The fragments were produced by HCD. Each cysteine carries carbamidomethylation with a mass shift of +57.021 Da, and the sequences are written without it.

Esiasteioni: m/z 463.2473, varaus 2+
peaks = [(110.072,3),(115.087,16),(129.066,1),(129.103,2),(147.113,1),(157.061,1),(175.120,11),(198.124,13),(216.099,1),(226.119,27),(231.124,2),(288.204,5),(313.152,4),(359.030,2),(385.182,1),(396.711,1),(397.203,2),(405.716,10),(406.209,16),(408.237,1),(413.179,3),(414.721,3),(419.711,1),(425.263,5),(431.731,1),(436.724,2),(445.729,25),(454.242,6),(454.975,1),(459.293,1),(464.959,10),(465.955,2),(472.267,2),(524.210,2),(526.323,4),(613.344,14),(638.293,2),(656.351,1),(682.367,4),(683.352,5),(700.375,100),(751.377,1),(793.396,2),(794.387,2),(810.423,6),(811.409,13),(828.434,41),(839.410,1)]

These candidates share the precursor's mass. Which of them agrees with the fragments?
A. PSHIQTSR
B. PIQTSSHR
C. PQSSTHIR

Answer C: PQSSTHIR.

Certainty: very high, 99%
Annotation: 700.375 y6; 828.434 y7; 226.119 b2; 406.209 y7-NH3++; 613.344 y5; 198.124 a2; 811.409 y7-NH3; 175.120 y1; 405.716 y7-H2O++; 454.242 precursor-H2O++; 810.423 y7-H2O; 683.352 y6-NH3; 425.263 y3; 288.204 y2; 682.367 y6-H2O; 313.152 b3; 414.721 y7++; 413.179 int. SSTH; 110.072 imm. H; 638.293 b6; 408.237 y3-NH3; 751.377 b7; 216.099 int. QS